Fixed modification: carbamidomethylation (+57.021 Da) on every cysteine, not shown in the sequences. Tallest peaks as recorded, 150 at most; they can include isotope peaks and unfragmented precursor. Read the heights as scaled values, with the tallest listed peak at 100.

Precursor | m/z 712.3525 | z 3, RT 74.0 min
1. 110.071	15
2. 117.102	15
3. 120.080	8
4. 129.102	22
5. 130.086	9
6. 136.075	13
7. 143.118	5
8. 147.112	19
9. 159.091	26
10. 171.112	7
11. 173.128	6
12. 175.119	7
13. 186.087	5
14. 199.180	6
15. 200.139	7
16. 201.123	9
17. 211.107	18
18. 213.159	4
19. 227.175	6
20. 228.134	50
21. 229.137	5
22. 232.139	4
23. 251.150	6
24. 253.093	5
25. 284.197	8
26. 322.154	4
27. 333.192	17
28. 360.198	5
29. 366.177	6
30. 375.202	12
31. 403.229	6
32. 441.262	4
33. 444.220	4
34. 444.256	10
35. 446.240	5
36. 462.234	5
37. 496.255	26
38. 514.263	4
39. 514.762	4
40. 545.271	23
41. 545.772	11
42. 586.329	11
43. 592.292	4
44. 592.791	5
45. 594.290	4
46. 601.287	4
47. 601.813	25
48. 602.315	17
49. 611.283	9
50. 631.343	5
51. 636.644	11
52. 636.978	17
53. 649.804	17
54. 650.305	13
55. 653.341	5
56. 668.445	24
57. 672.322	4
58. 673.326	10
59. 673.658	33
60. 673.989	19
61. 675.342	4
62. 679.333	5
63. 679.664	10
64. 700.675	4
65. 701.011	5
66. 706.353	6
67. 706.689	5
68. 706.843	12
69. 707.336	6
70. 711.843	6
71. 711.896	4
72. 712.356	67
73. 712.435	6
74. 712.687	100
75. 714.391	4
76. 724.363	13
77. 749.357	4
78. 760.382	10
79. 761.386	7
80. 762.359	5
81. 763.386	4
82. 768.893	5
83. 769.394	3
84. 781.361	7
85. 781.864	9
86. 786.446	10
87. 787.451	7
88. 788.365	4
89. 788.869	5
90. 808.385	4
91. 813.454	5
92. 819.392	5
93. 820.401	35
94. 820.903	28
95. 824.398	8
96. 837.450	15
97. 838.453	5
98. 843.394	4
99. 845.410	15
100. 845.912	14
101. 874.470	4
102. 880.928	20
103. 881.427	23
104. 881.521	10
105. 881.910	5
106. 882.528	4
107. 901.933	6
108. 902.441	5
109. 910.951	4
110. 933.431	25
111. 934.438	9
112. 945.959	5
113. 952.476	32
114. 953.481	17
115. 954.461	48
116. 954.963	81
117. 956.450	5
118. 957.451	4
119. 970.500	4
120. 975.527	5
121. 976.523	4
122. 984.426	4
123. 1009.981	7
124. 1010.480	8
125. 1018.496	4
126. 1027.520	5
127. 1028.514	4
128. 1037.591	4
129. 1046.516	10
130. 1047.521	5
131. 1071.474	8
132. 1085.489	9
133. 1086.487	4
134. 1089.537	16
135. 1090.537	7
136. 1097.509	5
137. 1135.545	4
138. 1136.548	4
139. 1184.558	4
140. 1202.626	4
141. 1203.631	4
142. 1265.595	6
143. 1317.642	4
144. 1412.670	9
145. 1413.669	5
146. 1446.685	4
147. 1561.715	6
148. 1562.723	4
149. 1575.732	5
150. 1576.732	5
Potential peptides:
#1 VQFAKDEDLHDILDYWK, 99%
Modified residues: none
Elemental formula: C99H143N23O30
Calculated monoisotopic mass: 2134.0371 Da
Intensity explained: 69%
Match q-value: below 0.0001
Order taken from the database: none
Peaks accounted for: 110.071 (imm. H), 120.080 (imm. F), 129.102 (y1-H2O), 130.086 (y1-NH3), 136.075 (imm. Y), 147.112 (y1), 159.091 (imm. W), 199.180 (internal IL-CO), 200.139 (a2), 211.107 (b2-NH3), 227.175 (internal IL), 228.134 (b2), 229.137 (b2+i), 251.150 (internal LH), 253.093 (internal HD), 333.192 (y2), 366.177 (internal DLH), 375.202 (b3), 446.240 (b4), 462.234 (internal FAKD), 496.255 (y3), 545.271 (y8^2), 545.772 (y8^2+i), 592.292 (b10^2), 592.791 (b10^2+i), 601.813 (y9^2), 602.315 (y9^2+i), 611.283 (y4), 636.644 (y15^3), 636.978 (y15^3+i), 649.804 (b11^2), 650.305 (b11^2+i), 679.333 (y16^3), 679.664 (y16^3+i), 707.336 (y5-NH3), 712.356 (precursor^3), 712.687 (precursor^3+i), 724.363 (y5), 781.361 (y12^2), 781.864 (y12^2+i), 820.401 (b14^2), 820.903 (b14^2+i), 837.450 (y6), 838.453 (y6+i), 845.410 (y13^2), 845.912 (y13^2+i), 880.928 (y14^2), 881.427 (y14^2+i), 901.933 (b15^2), 902.441 (b15^2+i), 933.431 (b8), 934.438 (b8+i), 952.476 (y7), 953.481 (y7+i), 954.461 (y15^2), 954.963 (y15^2+i), 1009.981 (y16-NH3^2), 1010.480 (y16-NH3^2+i), 1018.496 (y16^2), 1046.516 (b9), 1047.521 (b9+i), 1089.537 (y8), 1090.537 (y8+i), 1202.626 (y9), 1203.631 (y9+i), 1317.642 (y10), 1446.685 (y11), 1561.715 (y12), 1562.723 (y12+i)

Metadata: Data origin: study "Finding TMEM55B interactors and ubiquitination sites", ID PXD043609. The biological material was derived from Homo sapiens. The study asks how the lysosomal protein TMEM55B coordinates cellular responses to oxidative stress. GFP-tagged TMEM55B (wild type or the PPXY-motif mutant P66A) was immunoprecipitated from U2OS cells treated with or without sodium arsenite, and the interactors and ubiquitination sites of TMEM55B were identified by mass spectrometry. The digestion used trypsin. Recorded with HCD fragmentation (instrument: Orbitrap Fusion Lumos).